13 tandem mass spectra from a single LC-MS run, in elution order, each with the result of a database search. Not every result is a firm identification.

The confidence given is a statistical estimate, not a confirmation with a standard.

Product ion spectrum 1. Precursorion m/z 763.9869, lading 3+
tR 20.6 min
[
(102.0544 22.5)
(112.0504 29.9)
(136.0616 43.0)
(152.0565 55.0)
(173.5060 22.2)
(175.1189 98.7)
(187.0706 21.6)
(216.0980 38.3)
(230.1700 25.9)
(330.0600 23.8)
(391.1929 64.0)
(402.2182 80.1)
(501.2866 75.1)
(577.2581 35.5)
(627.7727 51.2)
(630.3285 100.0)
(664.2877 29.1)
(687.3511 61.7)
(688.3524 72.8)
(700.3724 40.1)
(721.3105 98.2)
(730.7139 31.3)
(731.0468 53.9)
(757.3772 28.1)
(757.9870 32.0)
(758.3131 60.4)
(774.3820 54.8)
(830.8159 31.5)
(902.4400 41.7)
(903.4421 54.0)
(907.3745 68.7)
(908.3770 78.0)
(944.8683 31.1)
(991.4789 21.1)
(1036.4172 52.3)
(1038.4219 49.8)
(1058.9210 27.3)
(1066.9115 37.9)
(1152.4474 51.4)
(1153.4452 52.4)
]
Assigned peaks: 175.12 (y1 +R); 391.19 (y3 +SE); 577.26 (y5 +GE); 664.29 (y6 +S); 721.31 (y7 +G); 907.37 (y9 +GE); 830.82 (y16²⁺); 944.87 (y18²⁺ +VE); 402.22 (b2 +[TMT6plex]-GD); 501.29 (b3 +V); 630.33 (b4 +E); 687.35 (b5 +G); 774.38 (b6 +S); 902.44 (b7 +Q); 757.99 (p-H2O³⁺); 758.31 (p-NH3³⁺); 187.07 (int(EG)); 216.10 (int(SQ)); 102.05 (immonium E); 230.17 (cleaved tag); 908.38 (y9 isotope)
Match: [TMT6plex]-GDVEGSQSQDEGEGSGESER with a sodium ion in place of a proton (+21.982 Da); the site is not settled, 0.90
Protein match: Structural maintenance of chromosomes protein 3 (SMC3, Q9UQE7)
Observed mass: 2288.939 Da

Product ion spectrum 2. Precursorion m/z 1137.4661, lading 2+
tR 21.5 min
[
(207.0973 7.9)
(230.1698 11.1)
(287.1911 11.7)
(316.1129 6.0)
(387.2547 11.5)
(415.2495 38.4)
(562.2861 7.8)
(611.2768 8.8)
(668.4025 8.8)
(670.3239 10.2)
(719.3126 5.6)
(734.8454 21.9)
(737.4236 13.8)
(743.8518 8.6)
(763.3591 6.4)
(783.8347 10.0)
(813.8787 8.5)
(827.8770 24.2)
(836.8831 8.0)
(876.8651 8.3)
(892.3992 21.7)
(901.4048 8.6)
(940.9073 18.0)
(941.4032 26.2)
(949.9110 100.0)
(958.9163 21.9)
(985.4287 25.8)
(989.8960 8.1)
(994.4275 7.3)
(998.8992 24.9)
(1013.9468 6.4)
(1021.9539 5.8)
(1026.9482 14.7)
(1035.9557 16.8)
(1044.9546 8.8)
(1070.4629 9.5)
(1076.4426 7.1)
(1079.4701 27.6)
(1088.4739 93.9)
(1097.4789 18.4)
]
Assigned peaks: 207.10 (y2 +TS); 287.19 (b1 +[TMT6plex]-G); 415.25 (b2 +Q); 668.40 (b4 +PR); 719.31 (b10²⁺); 783.83 (b11²⁺ +E); 876.87 (b13²⁺ +GE); 998.90 (b15²⁺ +ED); 737.42 (b5-H3PO4); 670.32 (b10-H3PO4²⁺); 734.85 (b11-H3PO4²⁺); 763.36 (b12-H3PO4²⁺); 827.88 (b13-H3PO4²⁺); 892.40 (b14-H3PO4²⁺); 949.91 (b15-H3PO4²⁺); 989.90 (b15-H2O²⁺); 985.43 (b16-H3PO4²⁺); 1035.96 (b17-H3PO4²⁺); 387.25 (a2); 1088.47 (p-H3PO4²⁺); 316.11 (int(EEG)); 230.17 (cleaved tag)
Match: [TMT6plex]-GQPRS[Phospho]QEESEEGEEDATS, 0.99
Precursor mass error: +0.2 ppm
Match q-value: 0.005
Protein match: Secretogranin-1 (CHGB, P05060)
Observed mass: 2272.918 Da
Termini: one end was not made by the enzyme
Order not fixed by the main ion series: P3-R4, S5-E10, G12-E13, E14-D15, T17-S18

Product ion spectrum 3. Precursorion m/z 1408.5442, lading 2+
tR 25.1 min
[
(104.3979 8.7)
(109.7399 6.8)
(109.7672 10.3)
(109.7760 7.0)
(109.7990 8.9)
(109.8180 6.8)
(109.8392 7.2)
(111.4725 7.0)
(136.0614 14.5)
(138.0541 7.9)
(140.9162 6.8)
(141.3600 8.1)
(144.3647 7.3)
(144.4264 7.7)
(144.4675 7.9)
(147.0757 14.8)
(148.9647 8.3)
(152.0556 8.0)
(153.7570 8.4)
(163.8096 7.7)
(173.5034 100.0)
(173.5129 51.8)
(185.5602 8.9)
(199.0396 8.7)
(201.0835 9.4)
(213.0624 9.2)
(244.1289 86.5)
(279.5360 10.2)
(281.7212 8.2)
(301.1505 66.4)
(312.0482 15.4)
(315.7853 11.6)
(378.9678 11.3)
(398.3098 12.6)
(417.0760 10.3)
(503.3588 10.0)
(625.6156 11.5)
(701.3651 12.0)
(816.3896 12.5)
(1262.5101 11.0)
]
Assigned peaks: 147.08 (y1 +Q); 244.13 (y2 +P); 301.15 (y3 +G); 701.37 (b5); 816.39 (b6 +D); 1262.51 (b10)
Match: [TMT6plex]-APESSDDSEDSSDSSSGSEEDGEGPQ, 0.60; or other, 0.40
Observed mass: 2815.074 Da

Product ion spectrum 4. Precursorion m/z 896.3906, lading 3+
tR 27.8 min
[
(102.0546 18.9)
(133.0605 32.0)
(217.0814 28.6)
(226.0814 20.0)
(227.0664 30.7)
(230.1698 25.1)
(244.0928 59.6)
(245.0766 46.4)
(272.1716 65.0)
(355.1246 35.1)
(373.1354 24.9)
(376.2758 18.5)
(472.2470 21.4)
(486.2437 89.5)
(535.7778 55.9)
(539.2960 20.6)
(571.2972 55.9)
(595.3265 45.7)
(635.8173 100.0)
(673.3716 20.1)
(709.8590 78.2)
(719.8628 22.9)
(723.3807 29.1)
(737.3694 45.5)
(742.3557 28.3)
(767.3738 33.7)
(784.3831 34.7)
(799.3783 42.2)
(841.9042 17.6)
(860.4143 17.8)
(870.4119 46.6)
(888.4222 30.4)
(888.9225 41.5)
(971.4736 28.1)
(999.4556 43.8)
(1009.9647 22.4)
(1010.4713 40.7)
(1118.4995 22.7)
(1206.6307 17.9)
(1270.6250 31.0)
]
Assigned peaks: 133.06 (y1 +N); 737.37 (b5); 971.47 (b7 +PH); 486.24 (b7²⁺); 535.78 (b8²⁺ +V); 571.30 (b9²⁺ +A); 1270.63 (b10 +E); 635.82 (b10²⁺); 719.86 (b12²⁺ +PA); 784.38 (b13²⁺ +E); 244.09 (y2-H2O); 245.08 (y2-NH3); 673.37 (b5-CH4SO); 1206.63 (b10-CH4SO); 355.12 (int(ENE-H2O)); 373.14 (int(ENE)); 102.05 (immonium E); 230.17 (cleaved tag)
Match: [TMT6plex]-TAM[Oxidation]STPHVAEPAENEQDEQDEN, 0.90
Precursor mass error: -0.1 ppm
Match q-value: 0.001
Protein match: Moesin (MSN, P26038)
Observed mass: 2686.150 Da
Termini: one end was not made by the enzyme
Order not fixed by the main ion series: T1-T5, P6-H7, P11-A12, N14-E21

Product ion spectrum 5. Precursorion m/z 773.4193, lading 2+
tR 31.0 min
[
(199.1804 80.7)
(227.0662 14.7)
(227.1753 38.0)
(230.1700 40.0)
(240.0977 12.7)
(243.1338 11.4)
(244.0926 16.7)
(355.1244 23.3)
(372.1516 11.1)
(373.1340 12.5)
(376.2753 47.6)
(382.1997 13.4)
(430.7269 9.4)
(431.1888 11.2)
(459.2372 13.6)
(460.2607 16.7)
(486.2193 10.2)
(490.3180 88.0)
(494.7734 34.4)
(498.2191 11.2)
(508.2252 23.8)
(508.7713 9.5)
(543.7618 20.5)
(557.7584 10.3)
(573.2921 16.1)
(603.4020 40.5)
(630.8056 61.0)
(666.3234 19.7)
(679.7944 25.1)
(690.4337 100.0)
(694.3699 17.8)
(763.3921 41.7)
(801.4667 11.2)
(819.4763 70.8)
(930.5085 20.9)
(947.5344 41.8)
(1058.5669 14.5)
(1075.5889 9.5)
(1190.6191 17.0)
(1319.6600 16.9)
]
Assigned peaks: 376.28 (y1 +K[TMT6plex]); 490.32 (y2 +N); 603.40 (y3 +L); 690.43 (y4 +S); 819.48 (y5 +E); 947.53 (y6 +Q); 1075.59 (y7 +Q); 1190.62 (y8 +D); 1319.66 (y9 +E); 227.18 (b2 +II); 801.47 (y5-H2O); 930.51 (y6-NH3); 1058.57 (y7-NH3); 199.18 (a2); 243.13 (int(IE)); 244.09 (int(DQ)); 355.12 (int(EDQ-H2O)); 372.15 (int(DQQ)); 373.13 (int(EDQ)); 486.22 (int(IEDQ)); 230.17 (cleaved tag)
Match: IIEDQQESLNK[TMT6plex], 0.99
Precursor mass error: -0.5 ppm
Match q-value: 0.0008
Protein match: Lupus La protein (SSB, P05455)
Observed mass: 1544.824 Da
Order not fixed by the main ion series: none

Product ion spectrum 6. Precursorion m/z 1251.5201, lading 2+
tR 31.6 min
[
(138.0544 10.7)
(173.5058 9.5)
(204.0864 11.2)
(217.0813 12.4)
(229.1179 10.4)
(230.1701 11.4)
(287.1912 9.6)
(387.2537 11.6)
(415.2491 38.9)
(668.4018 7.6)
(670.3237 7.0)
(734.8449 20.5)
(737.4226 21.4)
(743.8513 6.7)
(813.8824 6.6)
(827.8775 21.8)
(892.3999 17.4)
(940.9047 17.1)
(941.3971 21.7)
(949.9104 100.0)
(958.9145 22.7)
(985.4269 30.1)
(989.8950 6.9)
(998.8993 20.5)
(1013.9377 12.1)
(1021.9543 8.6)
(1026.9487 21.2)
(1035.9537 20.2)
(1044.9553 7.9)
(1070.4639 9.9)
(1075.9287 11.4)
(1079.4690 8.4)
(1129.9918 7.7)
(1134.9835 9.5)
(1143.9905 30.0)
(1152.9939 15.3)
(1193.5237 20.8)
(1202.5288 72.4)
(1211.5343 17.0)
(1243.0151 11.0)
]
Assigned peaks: 287.19 (b1 +[TMT6plex]-G); 415.25 (b2 +Q); 668.40 (b4 +PR); 998.90 (b15²⁺); 229.12 (y2-H2O); 737.42 (b5-H3PO4); 670.32 (b10-H3PO4²⁺); 734.84 (b11-H3PO4²⁺); 827.88 (b13-H3PO4²⁺); 892.40 (b14-H3PO4²⁺); 949.91 (b15-H3PO4²⁺); 989.90 (b15-H2O²⁺); 985.43 (b16-H3PO4²⁺); 1035.95 (b17-H3PO4²⁺); 1075.93 (b17-H2O²⁺); 1079.47 (b18-H3PO4²⁺); 1143.99 (b19-H3PO4²⁺); 387.25 (a2); 1202.53 (p-H3PO4²⁺); 1243.02 (p-NH3²⁺); 217.08 (int(ES)); 230.17 (cleaved tag)
Match: [TMT6plex]-GQPRS[Phospho]QEESEEGEEDATSEV, 0.70; or [TMT6plex]-GQPRSQEES[Phospho]EEGEEDATSEV, 0.30
Too few site-determining ions to place the modification firmly.
Protein match: Secretogranin-1 (CHGB, P05060)
Observed mass: 2501.026 Da

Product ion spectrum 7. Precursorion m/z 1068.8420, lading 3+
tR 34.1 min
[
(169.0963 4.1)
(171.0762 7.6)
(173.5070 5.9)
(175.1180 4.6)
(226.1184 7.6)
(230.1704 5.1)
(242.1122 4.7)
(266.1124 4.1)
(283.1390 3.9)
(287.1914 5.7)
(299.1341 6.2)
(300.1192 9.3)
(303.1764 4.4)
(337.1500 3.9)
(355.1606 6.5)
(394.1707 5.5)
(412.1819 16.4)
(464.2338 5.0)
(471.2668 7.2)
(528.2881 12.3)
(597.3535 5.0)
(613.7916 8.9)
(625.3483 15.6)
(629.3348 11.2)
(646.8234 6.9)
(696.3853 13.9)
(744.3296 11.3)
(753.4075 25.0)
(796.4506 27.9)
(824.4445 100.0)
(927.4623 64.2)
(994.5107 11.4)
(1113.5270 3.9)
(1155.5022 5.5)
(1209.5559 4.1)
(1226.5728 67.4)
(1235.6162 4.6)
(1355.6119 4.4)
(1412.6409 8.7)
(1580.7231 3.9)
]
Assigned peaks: 175.12 (y1 +R); 303.18 (y3 +GA); 471.27 (y5 +PA); 528.29 (y6 +G); 629.33 (y7 +T); 927.46 (y10 +P[Oxidation]GQ); 464.23 (y10²⁺); 1113.53 (y12 +GE); 1226.57 (y13 +P[Oxidation]); 613.79 (y13²⁺); 1355.61 (y14 +E); 1412.64 (y15 +G); 1580.72 (y17 +PA); 287.19 (b1 +[TMT6plex]-G); 625.35 (b5); 696.39 (b6 +A); 753.41 (b7 +G); 824.44 (b8 +A); 994.51 (b10 +P[Oxidation]G); 1235.62 (b12 +P[Oxidation]Q); 1209.56 (y13-NH3); 597.35 (a5); 796.45 (a8); 169.10 (int(PA)); 171.08 (int(P[Oxidation]G)); 226.12 (int(GPA)); 242.11 (int(P[Oxidation]Q)); 283.14 (int(QGP)); 299.13 (int(GP[Oxidation]Q)); 300.12 (int(GEP[Oxidation])); 355.16 (int(AP[Oxidation]GP[Oxidation])); 412.18 (int(P[Oxidation]GP[Oxidation]Q)); 230.17 (cleaved tag)
Match: [TMT6plex]-GPP[Oxidation]GAAGAP[Oxidation]GP[Oxidation]QGFQGPAGEP[Oxidation]GEP[Oxidation]GQTGPAGAR, 0.65; or other, 0.35
Observed mass: 3203.504 Da

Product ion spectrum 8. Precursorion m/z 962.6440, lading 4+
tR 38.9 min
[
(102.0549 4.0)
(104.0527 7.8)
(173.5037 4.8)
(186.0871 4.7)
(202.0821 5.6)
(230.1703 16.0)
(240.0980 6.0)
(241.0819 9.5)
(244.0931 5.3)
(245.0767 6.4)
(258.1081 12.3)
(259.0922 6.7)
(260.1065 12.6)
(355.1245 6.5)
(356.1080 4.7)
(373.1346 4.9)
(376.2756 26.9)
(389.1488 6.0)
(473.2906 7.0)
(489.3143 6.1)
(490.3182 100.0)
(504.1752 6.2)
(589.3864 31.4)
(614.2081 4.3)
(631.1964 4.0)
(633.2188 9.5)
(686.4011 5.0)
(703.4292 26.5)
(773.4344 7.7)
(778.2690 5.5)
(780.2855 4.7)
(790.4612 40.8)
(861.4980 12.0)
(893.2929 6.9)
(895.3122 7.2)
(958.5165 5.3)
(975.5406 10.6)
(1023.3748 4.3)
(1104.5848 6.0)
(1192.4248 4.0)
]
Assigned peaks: 376.28 (y1 +K[TMT6plex]); 490.32 (y2 +N); 589.39 (y3 +V); 703.43 (y4 +N); 790.46 (y5 +S); 861.50 (y6 +A); 975.54 (y7 +N); 1104.58 (y8 +E); 260.11 (b2 +MQ); 389.15 (b3 +E); 504.18 (b4 +D); 633.22 (b5 +E); 780.29 (b6 +F); 895.31 (b7 +D); 1023.37 (b8 +Q); 473.29 (y2-NH3); 686.40 (y4-NH3); 773.43 (y5-NH3); 958.52 (y7-NH3); 186.09 (int(QG)); 202.08 (int(NS)); 240.10 (int(QE-H2O)); 241.08 (int(EE-H2O)); 244.09 (int(DQ)); 245.08 (int(ED)); 258.11 (int(QE)); 259.09 (int(EE)); 355.12 (int(QED-H2O)); 373.13 (int(QED)); 102.05 (immonium E); 104.05 (immonium M); 230.17 (cleaved tag)
Match: MQEDEFDQGNQEQEDNSNAEM[Oxidation]EEENASNVNK[TMT6plex], 0.99
Precursor mass error: -1.9 ppm
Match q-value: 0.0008
Protein match: SPARC-like protein 1 (SPARCL1, Q14515)
Observed mass: 3846.547 Da
Order not fixed by the main ion series: M1-Q2, G9-E23

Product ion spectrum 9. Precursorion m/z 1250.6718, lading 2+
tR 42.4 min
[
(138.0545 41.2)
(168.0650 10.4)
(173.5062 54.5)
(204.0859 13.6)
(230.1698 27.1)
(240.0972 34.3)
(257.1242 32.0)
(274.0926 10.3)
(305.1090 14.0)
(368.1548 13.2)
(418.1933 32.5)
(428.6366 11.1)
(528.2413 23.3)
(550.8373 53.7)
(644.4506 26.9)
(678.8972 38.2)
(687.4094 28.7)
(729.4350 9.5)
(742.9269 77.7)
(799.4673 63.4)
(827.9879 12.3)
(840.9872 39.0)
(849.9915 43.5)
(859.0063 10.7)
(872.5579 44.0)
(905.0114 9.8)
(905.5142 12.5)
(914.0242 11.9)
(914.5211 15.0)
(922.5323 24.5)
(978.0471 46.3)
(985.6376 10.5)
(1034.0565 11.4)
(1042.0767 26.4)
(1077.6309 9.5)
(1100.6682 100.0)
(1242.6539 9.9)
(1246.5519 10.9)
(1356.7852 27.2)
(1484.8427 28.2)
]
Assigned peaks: 305.11 (y3 +NGN[Deamidated]); 418.19 (y4 +L); 644.45 (b2 +[TMT6plex]-GK[TMT6plex]); 872.56 (b4 +VE); 985.64 (b5 +I); 1100.67 (b6 +D); 1356.79 (b8 +QQ); 1484.84 (b9 +Q); 742.93 (b9²⁺); 799.47 (b10²⁺ +L); 849.99 (b11²⁺ +T); 914.02 (b12²⁺ +Q); 978.05 (b13²⁺ +Q); 1042.08 (b14²⁺ +Q); 840.99 (b11-H2O²⁺); 905.01 (b12-H2O²⁺); 905.51 (b12-NH3²⁺); 257.12 (int(QQ)); 230.17 (cleaved tag); 914.52 (b12²⁺ isotope)
Match: [TMT6plex]-GK[TMT6plex]VEIDQQQLTQQQLNGN[Deamidated], 0.80; or [TMT6plex]-GK[TMT6plex]VEIDQQQLTQQQLN[Deamidated]GN, 0.05
Protein match: PHD finger protein 6 (PHF6, Q8IWS0)
Observed mass: 2499.329 Da

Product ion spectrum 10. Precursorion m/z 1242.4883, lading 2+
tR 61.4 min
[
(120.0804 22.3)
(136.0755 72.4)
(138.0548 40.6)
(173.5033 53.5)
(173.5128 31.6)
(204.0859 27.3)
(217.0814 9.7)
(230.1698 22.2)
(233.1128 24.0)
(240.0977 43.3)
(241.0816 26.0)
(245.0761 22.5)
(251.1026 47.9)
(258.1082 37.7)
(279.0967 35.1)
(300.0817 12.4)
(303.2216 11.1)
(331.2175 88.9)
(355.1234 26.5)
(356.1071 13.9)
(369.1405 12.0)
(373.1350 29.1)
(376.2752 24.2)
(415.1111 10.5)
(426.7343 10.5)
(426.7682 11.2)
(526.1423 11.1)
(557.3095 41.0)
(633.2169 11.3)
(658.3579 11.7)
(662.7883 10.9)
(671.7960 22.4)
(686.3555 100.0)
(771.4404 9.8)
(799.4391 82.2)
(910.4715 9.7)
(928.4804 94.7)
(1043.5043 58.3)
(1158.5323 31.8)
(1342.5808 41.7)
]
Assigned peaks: 233.11 (y2 +DV); 331.22 (b1 +[TMT6plex]-T); 557.31 (b3 +PE); 686.36 (b4 +E); 799.44 (b5 +L); 928.48 (b6 +E); 1043.50 (b7 +D); 1158.53 (b8 +D); 910.47 (b6-H2O); 1342.58 (b10-H3PO4); 303.22 (a1); 658.36 (a4); 771.44 (a5); 217.08 (int(ED-CO)); 240.10 (int(EQ-H2O)); 245.08 (int(ED)); 251.10 (int(DY-CO)); 258.11 (int(EQ)); 279.10 (int(DY)); 355.12 (int(QED-H2O)); 373.14 (int(QED)); 120.08 (immonium F); 136.08 (immonium Y); 230.17 (cleaved tag)
Match: [TMT6plex]-TPEELEDDS[Phospho]DFEQEDYDV, 0.99
Precursor mass error: -0.3 ppm
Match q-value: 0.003
Protein match: Catenin alpha-2 (CTNNA2, P26232)
Observed mass: 2482.962 Da
Termini: one end was not made by the enzyme
Order not fixed by the main ion series: P2-E3, S9-Y16, D17-V18

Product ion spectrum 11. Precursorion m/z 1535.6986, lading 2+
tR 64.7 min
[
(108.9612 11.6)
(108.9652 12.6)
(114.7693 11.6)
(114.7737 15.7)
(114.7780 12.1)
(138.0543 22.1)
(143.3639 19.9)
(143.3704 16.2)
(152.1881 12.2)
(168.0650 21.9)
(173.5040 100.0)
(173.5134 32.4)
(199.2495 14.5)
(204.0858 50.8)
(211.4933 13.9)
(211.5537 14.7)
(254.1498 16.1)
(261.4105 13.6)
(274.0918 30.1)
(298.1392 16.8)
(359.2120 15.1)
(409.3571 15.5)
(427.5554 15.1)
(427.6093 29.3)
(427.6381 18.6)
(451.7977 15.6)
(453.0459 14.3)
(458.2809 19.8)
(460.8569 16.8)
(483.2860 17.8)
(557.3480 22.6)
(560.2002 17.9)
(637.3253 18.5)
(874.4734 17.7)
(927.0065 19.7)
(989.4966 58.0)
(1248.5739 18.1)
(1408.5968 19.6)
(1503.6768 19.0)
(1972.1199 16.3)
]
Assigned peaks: 359.21 (b1 +[TMT6plex]-E); 458.28 (b2 +V); 557.35 (b3 +V); 874.47 (b6 +TSE); 989.50 (b7 +D); 1248.57 (b10 +GSD); 1408.60 (b11 +C[Carbamidomethyl])
Match: [TMT6plex]-EVVTSEDGSDC[Carbamidomethyl]PEAM[Oxidation]DLGTLSGIGTLDG, 0.80; or [TMT6plex]-EVVTSEDGSDC[Carbamidomethyl]P[Oxidation]EAMDLGTLSGIGTLDG, 0.10
Too few site-determining ions to place the modification firmly.
Protein match: Fibrinogen alpha chain (FGA, P02671)
Observed mass: 3069.383 Da

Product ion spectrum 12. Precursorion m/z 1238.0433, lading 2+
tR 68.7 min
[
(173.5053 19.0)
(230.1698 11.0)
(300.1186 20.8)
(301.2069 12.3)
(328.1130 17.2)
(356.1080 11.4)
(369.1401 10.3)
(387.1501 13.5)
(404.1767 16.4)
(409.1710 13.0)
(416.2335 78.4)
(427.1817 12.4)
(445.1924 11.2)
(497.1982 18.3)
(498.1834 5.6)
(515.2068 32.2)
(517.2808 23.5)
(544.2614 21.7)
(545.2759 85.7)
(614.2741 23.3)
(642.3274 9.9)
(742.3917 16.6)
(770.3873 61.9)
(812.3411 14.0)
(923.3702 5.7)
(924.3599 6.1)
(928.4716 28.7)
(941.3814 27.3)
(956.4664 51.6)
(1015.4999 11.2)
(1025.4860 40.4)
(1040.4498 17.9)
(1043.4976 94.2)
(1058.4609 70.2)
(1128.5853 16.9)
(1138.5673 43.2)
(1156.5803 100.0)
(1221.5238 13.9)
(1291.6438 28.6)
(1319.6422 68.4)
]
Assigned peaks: 301.21 (b1 +[TMT6plex]-A); 416.23 (b2 +D); 545.28 (b3 +E); 642.33 (b4 +P); 770.39 (b5 +Q); 956.47 (b6 +W); 1043.50 (b7 +S); 1156.58 (b8 +L); 1319.64 (b9 +Y); 445.19 (y4-H3PO4); 544.26 (y5-H3PO4); 1058.46 (y10-H3PO4); 1221.52 (y11-H3PO4); 1025.49 (b7-H2O); 1138.57 (b8-H2O); 517.28 (a3); 742.39 (a5); 928.47 (a6); 1015.50 (a7); 1128.59 (a8); 1291.64 (a9); 300.12 (int(PSD)); 387.15 (int(PSDS)); 515.21 (int(PSDSQ)); 614.27 (int(PSDSQV)); 230.17 (cleaved tag)
Match: [TMT6plex]-ADEPQWSLYPSDSQVS[Phospho]EEV, 0.80; or [TMT6plex]-ADEPQWSLYPSDS[Phospho]QVSEEV, 0.10; or [TMT6plex]-ADEPQWSLYPS[Phospho]DSQVSEEV, 0.05
Too few site-determining ions to place the modification firmly.
Protein match: Secretogranin-1 (CHGB, P05060)
Observed mass: 2474.072 Da

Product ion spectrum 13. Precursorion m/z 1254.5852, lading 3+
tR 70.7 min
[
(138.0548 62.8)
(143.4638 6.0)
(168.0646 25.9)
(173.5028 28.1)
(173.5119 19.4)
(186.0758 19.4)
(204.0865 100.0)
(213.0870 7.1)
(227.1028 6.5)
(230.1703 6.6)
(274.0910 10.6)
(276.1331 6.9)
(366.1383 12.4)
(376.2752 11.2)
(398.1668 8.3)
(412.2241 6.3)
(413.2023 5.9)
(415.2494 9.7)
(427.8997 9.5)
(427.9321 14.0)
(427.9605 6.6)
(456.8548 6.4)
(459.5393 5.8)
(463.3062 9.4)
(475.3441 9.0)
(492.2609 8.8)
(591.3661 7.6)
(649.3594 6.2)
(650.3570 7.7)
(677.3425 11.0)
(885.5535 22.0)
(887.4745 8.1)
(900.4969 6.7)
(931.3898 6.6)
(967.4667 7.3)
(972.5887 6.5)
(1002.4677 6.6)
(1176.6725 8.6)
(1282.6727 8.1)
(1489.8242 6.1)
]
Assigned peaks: 376.28 (y1 +K[TMT6plex]); 475.34 (y2 +V); 885.55 (y6); 972.59 (y7 +S); 1176.67 (y9 +GF); 1489.82 (y12 +ELA); 415.25 (b2 +[TMT6plex]-NA); 967.47 (b8); 230.17 (cleaved tag)
Match: [TMT6plex]-NAPPGGDEPLAETES[Phospho]ES[Phospho]EAELAGFSPVVDVK[TMT6plex] via the M+2 peak, 0.45; or [TMT6plex]-NAPPGGDEPLAET[Phospho]ESES[Phospho]EAELAGFSPVVDVK[TMT6plex] via the M+2 peak, 0.20; or [TMT6plex]-NAPPGGDEPLAET[Phospho]ES[Phospho]ESEAELAGFSPVVDVK[TMT6plex] via the M+2 peak, 0.20
Too few site-determining ions to place the modification firmly.
Protein match: Reticulophagy regulator 2 (RETREG2, Q8NC44)
Observed mass: 3760.734 Da (M+2 peak)

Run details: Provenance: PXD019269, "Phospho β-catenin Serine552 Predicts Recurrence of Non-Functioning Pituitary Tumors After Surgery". Sample from Homo sapiens. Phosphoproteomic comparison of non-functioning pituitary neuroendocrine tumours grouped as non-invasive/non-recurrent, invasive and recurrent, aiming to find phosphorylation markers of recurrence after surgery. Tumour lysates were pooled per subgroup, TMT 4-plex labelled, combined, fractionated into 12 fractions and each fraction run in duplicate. Experimental condition: material: pituitary tumour tissue; clinical group: non-functioning pituitary tumour; extract: TiO2 phosphopeptide enrichment; tmt channels: non-invasive/non-recurrent (126), invasive (127, 129), recurrent (130); fraction: bRPLC fraction 7. Peptides were generated by digestion with trypsin. Instrument: LTQ Orbitrap; fragmentation: HCD.